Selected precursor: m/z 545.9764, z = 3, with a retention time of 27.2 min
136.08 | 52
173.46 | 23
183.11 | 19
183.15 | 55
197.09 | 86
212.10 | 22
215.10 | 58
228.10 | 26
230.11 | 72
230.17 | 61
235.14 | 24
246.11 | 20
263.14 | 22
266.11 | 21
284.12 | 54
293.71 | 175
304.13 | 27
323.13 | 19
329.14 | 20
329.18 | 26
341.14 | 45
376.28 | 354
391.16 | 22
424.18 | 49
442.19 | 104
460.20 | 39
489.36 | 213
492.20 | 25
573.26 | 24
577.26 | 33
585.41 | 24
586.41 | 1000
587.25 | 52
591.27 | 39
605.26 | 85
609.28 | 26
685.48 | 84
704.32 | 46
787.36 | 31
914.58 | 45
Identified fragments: y1 +K(+229.16) = 376.28, y2 +L = 489.36, y3 +P = 586.41, y3^2+ = 293.71, y4 +V = 685.48, y6 +TQ = 914.58, b2 +(+42.01)-AT = 215.10, b5 +SGT = 460.20, b2-H2O = 197.09, b3-H2O = 284.12, b4-H2O = 341.14, b5-H2O = 442.19, b6-H2O = 605.26, b7-H2O = 704.32, internal TQ-H2O = 212.10, internal TSG-H2O = 228.10, internal TQ = 230.11, internal YV-CO = 235.14, internal TSG = 246.11, internal YV = 263.14, internal VTQ = 329.18, immonium Y = 136.08, whole tag = 230.17
Best match: (+42.01)-ATSGTYVTQVPLK(+229.16) (prob. 99%)
PTMs: acetylation on the N-terminus and a TMT 6/10/11-plex tag on K13
Chemical formula: C71[13C]4H123N16[15N]O23
Precursor error: -0.5 ppm
Explained intensity: 84%
Neutral mass: 1634.907 Da
Order not shown by the fragments: A1-T2, S3-T5, Y6-V7, T8-Q9

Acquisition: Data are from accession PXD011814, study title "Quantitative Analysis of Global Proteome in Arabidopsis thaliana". Biological source: Arabidopsis thaliana. Sample details: material: seedling. Proteolytic enzyme: trypsin. Fragmentation was carried out by HCD, with Q Exactive as the instrument.